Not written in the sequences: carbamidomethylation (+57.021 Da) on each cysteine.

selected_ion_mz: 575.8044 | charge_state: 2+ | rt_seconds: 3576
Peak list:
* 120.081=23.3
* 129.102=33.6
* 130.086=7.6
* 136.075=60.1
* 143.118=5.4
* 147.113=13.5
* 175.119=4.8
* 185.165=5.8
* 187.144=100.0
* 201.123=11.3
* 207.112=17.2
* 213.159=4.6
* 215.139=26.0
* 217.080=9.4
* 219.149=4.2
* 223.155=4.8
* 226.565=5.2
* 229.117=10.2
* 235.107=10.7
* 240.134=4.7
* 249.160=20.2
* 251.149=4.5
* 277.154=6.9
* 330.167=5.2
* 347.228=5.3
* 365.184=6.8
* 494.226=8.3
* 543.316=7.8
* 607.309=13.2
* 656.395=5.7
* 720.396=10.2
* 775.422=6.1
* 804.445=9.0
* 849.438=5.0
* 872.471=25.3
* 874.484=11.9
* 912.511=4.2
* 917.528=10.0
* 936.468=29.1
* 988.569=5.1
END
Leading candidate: TLSEIIEM[Oxidation]AK, very high, 99%
Protein: Phosphotransacetylase (Ferpe_2063, H9UF16)
Protein's organism: Fervidobacterium pennivorans
Precursor neutral mass: 1149.594 Da
Explained peaks: {"y1-H2O": 129.102, "y1-NH3": 130.086, "y1": 147.113, "a2": 187.144, "y2-NH3": 201.123, "b2": 215.139, "internal SE": 217.080, "internal LSE": 330.167, "y3": 365.184, "y4": 494.226, "y5-CH4SO": 543.316, "y5": 607.309, "y6-CH4SO": 656.395, "y6": 720.396, "y7": 849.438, "y8-CH4SO": 872.471, "y8": 936.468}
Probably mixed in: YALDQTISIK (2+), giving b2 235.107, y3 347.228, y7 804.445, y8 917.528, y9 988.569

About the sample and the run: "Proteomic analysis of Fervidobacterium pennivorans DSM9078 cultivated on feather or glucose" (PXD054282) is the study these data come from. This one is from Fervidobacterium pennivorans DSM 9078. Digestion of the proteins employed trypsin. Acquisition instrument: Orbitrap Exploris 480.